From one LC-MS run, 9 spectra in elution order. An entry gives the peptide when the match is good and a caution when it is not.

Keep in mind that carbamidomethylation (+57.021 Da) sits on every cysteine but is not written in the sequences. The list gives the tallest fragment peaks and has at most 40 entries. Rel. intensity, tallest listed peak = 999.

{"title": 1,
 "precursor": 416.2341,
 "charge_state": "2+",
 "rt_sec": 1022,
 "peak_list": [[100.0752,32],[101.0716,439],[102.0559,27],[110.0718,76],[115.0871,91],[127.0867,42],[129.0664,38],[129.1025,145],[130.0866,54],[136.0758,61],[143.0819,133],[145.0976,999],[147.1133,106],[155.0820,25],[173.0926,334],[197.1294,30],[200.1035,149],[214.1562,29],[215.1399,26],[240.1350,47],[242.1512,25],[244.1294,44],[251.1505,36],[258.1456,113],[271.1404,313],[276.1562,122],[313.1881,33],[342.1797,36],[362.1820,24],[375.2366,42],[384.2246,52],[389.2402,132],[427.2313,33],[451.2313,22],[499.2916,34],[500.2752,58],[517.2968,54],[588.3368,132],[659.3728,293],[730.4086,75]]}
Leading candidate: TAAAQIEK
Certainty: 99%
Precursor mass error: +4.6 ppm | Share of listed intensity explained: 89% | Source protein: Isoleucine--tRNA ligase (ileS, A0AA87NP28) | Residues: 945-952 | Order not fixed by the main ion series: none
Peak labels:
  147.1133 y1 +K
  276.1562 y2 +E
  389.2402 y3 +I
  517.2968 y4 +Q
  588.3368 y5 +A
  659.3728 y6 +A
  730.4086 y7 +A
  173.0926 b2 +TA
  244.1294 b3 +A
  129.1025 y1-H2O
  130.0866 y1-NH3
  258.1456 y2-H2O
  499.2916 y4-H2O
  500.2752 y4-NH3
  155.0820 b2-H2O
  145.0976 a2
  115.0871 AA-CO internal
  143.0819 AA internal
  200.1035 AQ internal
  214.1562 QI-CO internal
  242.1512 QI internal
  271.1404 AAQ internal
  313.1881 AQI internal
  342.1797 AAAQ internal
  384.2246 AAQI internal
  101.0716 imm(Q)
  102.0559 imm(E)

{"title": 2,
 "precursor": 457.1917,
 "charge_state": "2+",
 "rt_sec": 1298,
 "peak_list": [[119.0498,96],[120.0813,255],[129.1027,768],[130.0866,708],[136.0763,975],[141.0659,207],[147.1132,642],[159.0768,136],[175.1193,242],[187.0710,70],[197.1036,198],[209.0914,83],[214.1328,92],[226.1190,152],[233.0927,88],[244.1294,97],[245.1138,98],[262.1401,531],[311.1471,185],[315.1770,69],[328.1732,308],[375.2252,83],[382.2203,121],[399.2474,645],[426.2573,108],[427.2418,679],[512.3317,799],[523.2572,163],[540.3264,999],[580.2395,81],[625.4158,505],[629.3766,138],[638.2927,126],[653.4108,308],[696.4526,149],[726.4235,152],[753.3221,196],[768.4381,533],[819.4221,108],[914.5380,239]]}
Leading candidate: ADFDTGCK
Certainty: 90%
Precursor mass error: +4.5 ppm | Share of listed intensity explained: 22% | Source protein: KaiC-like domain-containing protein (HMPREF9195_00760, A0AA87NS20) | Residues: 209-216 | Order not fixed by the main ion series: A1-D2, D4-C7
Peak labels:
  147.1132 y1 +K
  580.2395 y5
  187.0710 b2 +AD
  129.1027 y1-H2O
  130.0866 y1-NH3
  159.0768 a2
  120.0813 imm(F)
Likely co-fragmented peptide: GRNVLLDK [z=2] - y2 262.1401, b3 328.1732, y3 375.2252, b4 427.2418, b5 540.3264, b6 653.4108, b7 768.4381

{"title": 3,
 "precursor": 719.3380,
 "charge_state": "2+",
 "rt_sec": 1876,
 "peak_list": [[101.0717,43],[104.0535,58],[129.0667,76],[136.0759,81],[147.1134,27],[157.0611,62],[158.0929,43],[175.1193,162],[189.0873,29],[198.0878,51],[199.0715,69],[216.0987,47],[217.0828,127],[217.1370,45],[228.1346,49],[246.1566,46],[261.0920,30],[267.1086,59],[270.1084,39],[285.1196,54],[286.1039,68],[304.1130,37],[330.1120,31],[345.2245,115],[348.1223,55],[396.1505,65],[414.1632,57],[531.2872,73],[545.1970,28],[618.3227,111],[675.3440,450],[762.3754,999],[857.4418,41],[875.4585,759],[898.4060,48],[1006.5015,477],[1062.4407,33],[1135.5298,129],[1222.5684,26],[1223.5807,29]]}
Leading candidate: AGSSEMLSGSGEVAR
Certainty: 99%
Precursor mass error: +3.4 ppm | Share of listed intensity explained: 87% | Source protein: Methyl-accepting transducer domain-containing protein (HMPREF9195_00232, A0AA87NN29) | Residues: 643-657 | Order not fixed by the main ion series: A1-G2, S4-E5, G11-E12
Peak labels:
  175.1193 y1 +R
  246.1566 y2 +A
  345.2245 y3 +V
  531.2872 y5 +GE
  618.3227 y6 +S
  675.3440 y7 +G
  762.3754 y8 +S
  875.4585 y9 +L
  1006.5015 y10 +M
  1222.5684 y12 +SE
  129.0667 b2 +AG
  216.0987 b3 +S
  158.0929 y1-NH3
  857.4418 y9-H2O
  198.0878 b3-H2O
  285.1196 b4-H2O
  414.1632 b5-H2O
  545.1970 b6-H2O
  101.0717 a2
  189.0873 SE-CO internal
  199.0715 SE-H2O internal
  217.0828 SE internal
  261.0920 EM internal
  286.1039 SSE-H2O internal
  304.1130 SSE internal
  330.1120 SEM-H2O internal
  348.1223 SEM internal
  104.0535 imm(M)
  1223.5807 y12 isotope

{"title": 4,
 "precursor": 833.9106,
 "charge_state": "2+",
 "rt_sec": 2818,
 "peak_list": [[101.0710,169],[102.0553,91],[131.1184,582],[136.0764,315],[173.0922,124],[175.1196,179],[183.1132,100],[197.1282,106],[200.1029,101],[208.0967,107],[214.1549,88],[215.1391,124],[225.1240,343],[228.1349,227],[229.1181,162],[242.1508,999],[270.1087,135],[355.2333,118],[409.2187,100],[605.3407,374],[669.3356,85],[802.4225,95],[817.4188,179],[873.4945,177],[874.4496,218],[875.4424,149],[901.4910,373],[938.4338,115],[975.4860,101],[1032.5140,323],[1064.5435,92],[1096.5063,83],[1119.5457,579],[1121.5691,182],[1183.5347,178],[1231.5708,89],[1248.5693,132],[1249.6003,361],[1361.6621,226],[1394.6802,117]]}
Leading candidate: LQLESGTGPDLM[+15.9949]YAR
Certainty: 99%
Precursor mass error: +2.1 ppm | Share of listed intensity explained: 57% | Source protein: Probable sugar-binding periplasmic protein (HMPREF9195_00152, A0AA87NSF0) | Residues: 80-94 | Order not fixed by the main ion series: L1-Q2, G6-T7, G8-D10, L11-M12, Y13-A14
Peak labels:
  175.1196 y1 +R
  409.2187 y3 +YA
  669.3356 y5 +LM[+15.9949]
  938.4338 y8 +GPD
  1096.5063 y10 +GT
  1183.5347 y11 +S
  242.1508 b2 +LQ
  355.2333 b3 +L
  605.3407 y5-CH4SO
  817.4188 y7-CH4SO
  975.4860 y9-CH4SO
  1032.5140 y10-CH4SO
  1119.5457 y11-CH4SO
  1361.6621 y13-CH4SO
  225.1240 b2-NH3
  214.1549 a2
  270.1087 GPD internal
  101.0710 imm(Q)
  102.0553 imm(E)
  136.0764 imm(Y)

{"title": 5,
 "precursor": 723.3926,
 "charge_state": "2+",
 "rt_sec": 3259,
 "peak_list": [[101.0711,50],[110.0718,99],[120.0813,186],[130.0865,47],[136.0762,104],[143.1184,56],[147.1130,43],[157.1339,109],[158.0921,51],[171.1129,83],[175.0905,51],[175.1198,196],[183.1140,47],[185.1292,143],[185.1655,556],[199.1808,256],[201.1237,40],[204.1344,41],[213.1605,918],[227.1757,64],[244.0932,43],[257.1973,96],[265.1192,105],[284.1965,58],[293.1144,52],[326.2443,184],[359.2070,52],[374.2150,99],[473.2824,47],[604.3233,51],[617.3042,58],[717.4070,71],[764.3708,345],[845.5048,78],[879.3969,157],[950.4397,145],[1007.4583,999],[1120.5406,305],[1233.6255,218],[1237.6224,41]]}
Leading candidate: IVLIGADFNEQAR
Certainty: 99%
Precursor mass error: +2.2 ppm | Share of listed intensity explained: 78% | Source protein: AAA-ATPase-like domain-containing protein (HMPREF9195_00984, A0AA87NUX5) | Residues: 515-527 | Order not fixed by the main ion series: I1-V2, N9-E10, Q11-A12
Peak labels:
  175.1198 y1 +R
  374.2150 y3 +QA
  617.3042 y5 +NE
  764.3708 y6 +F
  879.3969 y7 +D
  950.4397 y8 +A
  1007.4583 y9 +G
  1120.5406 y10 +I
  1233.6255 y11 +L
  213.1605 b2 +IV
  326.2443 b3 +L
  158.0921 y1-NH3
  185.1655 a2
  143.1184 IG-CO internal
  171.1129 IG internal
  199.1808 LI-CO internal
  227.1757 LI internal
  244.0932 NE internal
  101.0711 imm(Q)
  120.0813 imm(F)
Likely co-fragmented peptide: IAVTTENSLNYDKIMGAVAR [z=3] - b2 185.1292, b3 284.1965, y5 473.2824, y6 604.3233, y7 717.4070, y8 845.5048

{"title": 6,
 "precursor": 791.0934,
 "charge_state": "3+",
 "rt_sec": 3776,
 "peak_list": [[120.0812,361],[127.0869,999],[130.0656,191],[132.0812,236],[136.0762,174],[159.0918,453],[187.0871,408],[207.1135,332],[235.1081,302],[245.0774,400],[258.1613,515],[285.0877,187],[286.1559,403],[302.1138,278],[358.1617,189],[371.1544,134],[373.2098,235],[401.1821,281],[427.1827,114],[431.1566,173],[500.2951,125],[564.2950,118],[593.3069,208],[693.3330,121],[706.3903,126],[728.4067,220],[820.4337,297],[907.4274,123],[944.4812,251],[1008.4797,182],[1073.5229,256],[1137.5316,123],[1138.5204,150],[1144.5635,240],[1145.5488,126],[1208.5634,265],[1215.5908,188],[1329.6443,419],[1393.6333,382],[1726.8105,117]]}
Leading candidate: HNLEVINILNPDGTLNAAVPEK
Certainty: 60%
Close rivals: another sequence or form (confidence 40%)
Peak labels:
  373.2098 y3 +PEK
  593.3069 b5
  706.3903 b6 +I
  820.4337 b7 +N
Likely co-fragmented peptide: VWDEISFVNAAETDVEKM[+15.9949]NR [z=3] - b2 286.1559, b3 401.1821, y4 564.2950, y5 693.3330, y8 1008.4797, y9 1137.5316, y10 1208.5634, y15 1726.8105

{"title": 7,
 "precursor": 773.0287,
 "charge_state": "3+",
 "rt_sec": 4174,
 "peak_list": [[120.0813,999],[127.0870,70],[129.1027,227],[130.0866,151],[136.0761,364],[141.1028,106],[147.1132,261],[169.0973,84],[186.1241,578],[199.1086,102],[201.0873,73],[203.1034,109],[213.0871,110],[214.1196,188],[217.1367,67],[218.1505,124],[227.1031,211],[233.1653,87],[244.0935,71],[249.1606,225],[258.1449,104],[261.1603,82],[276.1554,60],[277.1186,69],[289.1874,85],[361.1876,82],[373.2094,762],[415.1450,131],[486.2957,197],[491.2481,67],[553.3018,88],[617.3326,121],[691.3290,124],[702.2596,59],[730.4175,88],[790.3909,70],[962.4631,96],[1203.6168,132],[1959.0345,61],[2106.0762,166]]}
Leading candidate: LYEGEFPDSDSAEFIMLPEK
Certainty: 90%
Precursor mass error: +5.8 ppm | Share of listed intensity explained: 65% | Source protein: ABC3 transporter permease C-terminal domain-containing protein (HMPREF9195_02080, A0AA87NKJ6) | Residues: 164-183 | Order not fixed by the main ion series: L1-F14
Peak labels:
  147.1132 y1 +K
  276.1554 y2 +E
  373.2094 y3 +P
  486.2957 y4 +L
  617.3326 y5 +M
  730.4175 y6 +I
  129.1027 y1-H2O
  130.0866 y1-NH3
  258.1449 y2-H2O
  249.1606 a2
  199.1086 PE-CO internal
  201.0873 AE internal
  213.0871 PD internal
  227.1031 PE internal
  233.1653 FI-CO internal
  261.1603 FI internal
  277.1186 EF internal
  415.1450 PDSD internal
  120.0813 imm(F)
  136.0761 imm(Y)
Likely co-fragmented peptide: NVFFGIRPEDLQLVAESDAAK [z=3] - b2 214.1196, y2 218.1505, y3 289.1874, b3 361.1876, y5 491.2481, y7 691.3290, y8 790.3909

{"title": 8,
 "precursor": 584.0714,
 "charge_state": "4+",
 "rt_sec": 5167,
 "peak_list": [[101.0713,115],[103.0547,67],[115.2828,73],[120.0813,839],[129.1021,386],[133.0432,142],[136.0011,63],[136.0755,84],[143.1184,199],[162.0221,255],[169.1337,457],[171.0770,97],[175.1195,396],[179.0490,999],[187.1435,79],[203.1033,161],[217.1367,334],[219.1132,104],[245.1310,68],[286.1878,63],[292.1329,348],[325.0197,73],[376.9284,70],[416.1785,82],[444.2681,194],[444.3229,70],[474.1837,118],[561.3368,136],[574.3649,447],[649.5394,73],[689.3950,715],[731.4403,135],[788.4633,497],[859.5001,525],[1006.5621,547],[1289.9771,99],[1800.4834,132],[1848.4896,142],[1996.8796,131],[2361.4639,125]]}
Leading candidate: IMENKEDLAGLIFAVDSAIKR
Certainty: 90%
Precursor mass error: +4.5 ppm | Share of listed intensity explained: 47% | Source protein: PPM-type phosphatase domain-containing protein (HMPREF9195_01702, A0AA87NLA9) | Residues: 326-346 | Order not fixed by the main ion series: I1-M2, E3-I12, S17-K20
Peak labels:
  175.1195 y1 +R
  574.3649 y5
  689.3950 y6 +D
  788.4633 y7 +V
  859.5001 y8 +A
  1006.5621 y9 +F
  245.1310 b2 +IM
  286.1878 y2-NH3
  217.1367 a2
  219.1132 FA internal
  120.0813 imm(F)

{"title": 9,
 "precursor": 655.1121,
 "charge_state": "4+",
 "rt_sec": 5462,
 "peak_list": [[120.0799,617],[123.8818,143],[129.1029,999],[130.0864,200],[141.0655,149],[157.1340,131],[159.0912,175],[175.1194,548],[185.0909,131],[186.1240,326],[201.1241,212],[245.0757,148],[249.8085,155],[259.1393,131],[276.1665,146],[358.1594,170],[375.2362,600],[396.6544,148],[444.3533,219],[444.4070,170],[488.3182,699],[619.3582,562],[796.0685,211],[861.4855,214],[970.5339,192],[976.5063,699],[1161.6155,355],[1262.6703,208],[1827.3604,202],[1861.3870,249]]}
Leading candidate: LDEGDKLVSAILTTGKDELMLVTR
Certainty: 90%
Precursor mass error: +5.7 ppm | Share of listed intensity explained: 55% | Source protein: DNA gyrase subunit A (gyrA, A0AA87NPH2) | Residues: 647-670 | Order not fixed by the main ion series: L1-E3, G4-T13, G15-K16, E18-L19
Peak labels:
  175.1194 y1 +R
  276.1665 y2 +T
  375.2362 y3 +V
  488.3182 y4 +L
  619.3582 y5 +M
  861.4855 y7 +EL
  976.5063 y8 +D
  1161.6155 y10 +GK
  1262.6703 y11 +T
  358.1594 b3 +LDE
  259.1393 y2-NH3
  201.1241 a2
  186.1240 GK internal
  245.0757 DE internal

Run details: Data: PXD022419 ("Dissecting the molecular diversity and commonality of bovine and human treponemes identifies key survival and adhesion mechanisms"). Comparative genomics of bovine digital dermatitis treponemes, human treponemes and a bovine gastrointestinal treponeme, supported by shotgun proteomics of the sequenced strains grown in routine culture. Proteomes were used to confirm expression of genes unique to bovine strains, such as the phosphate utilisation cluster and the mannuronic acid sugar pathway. Sample details: material: cell pellet. Proteins were digested with trypsin. Source instrument: Q Exactive.